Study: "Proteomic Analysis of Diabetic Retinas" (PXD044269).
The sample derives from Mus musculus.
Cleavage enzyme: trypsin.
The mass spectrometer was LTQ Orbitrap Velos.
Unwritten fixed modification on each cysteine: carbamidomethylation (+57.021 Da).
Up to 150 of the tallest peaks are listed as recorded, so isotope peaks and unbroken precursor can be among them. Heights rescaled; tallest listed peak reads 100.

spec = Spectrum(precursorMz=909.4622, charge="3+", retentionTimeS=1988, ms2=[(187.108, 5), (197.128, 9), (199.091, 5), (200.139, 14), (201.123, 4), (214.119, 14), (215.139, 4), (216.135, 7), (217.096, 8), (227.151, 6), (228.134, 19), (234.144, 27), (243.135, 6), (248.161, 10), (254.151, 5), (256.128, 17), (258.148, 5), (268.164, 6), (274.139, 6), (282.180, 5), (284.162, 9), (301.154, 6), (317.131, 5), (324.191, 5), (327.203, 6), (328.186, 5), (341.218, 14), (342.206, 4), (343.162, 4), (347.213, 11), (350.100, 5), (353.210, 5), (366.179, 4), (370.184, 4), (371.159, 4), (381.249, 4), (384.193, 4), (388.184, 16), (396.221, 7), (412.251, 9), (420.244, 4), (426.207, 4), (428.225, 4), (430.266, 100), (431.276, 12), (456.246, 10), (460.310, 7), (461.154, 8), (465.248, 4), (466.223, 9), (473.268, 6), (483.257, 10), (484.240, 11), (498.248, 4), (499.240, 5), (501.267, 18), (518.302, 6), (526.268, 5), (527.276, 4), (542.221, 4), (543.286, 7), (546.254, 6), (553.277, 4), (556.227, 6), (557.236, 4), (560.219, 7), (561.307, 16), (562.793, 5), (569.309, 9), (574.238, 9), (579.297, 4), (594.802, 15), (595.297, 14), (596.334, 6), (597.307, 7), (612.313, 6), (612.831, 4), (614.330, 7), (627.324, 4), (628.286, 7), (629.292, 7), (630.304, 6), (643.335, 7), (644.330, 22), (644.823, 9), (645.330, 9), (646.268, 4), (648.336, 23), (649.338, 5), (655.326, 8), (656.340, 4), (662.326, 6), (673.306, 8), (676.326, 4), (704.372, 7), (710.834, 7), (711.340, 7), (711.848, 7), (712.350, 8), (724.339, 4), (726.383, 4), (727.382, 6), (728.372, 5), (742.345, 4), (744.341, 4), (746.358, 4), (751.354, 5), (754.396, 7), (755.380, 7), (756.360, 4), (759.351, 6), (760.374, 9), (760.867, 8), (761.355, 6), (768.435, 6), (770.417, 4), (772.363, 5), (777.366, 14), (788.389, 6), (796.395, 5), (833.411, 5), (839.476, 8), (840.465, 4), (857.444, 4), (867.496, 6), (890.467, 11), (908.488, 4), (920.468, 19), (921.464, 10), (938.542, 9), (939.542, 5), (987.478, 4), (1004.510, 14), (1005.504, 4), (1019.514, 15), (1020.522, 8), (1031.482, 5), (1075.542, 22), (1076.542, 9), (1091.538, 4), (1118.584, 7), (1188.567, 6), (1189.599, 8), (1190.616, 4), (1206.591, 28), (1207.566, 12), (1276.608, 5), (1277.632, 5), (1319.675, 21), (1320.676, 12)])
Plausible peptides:
1. VPGLLHHLASM(ox)DYSAVVSEEDLVTK, 90%
Molecular formula: C120H192N30O40S
Calculated monoisotopic mass: 2725.3633 Da
Precursor error: +0.5 ppm
Share of listed intensity explained: 14%
Backbone bonds with an ion: 11 of 24
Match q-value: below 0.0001
Measured neutral mass: 2725.365 Da
Order taken from the database: V1-P2, L4-A9, S10-D12, Y13-A15, E20-D21, L22-V23, T24-K25
Matched peaks:
b2 197.128
y2 248.161
b3 254.151
y4 460.310
y9-18(2+) 501.267
b12(2+) 644.330
y6 704.372
y13-17(2+) 711.848
y13-17(2+) M+1 712.350
b14-18(2+) 760.374
y7 833.411
y8 920.468
y8 M+1 921.464
b9 938.542
b9 M+1 939.542
y9 1019.514
y9 M+1 1020.522
y10 1118.584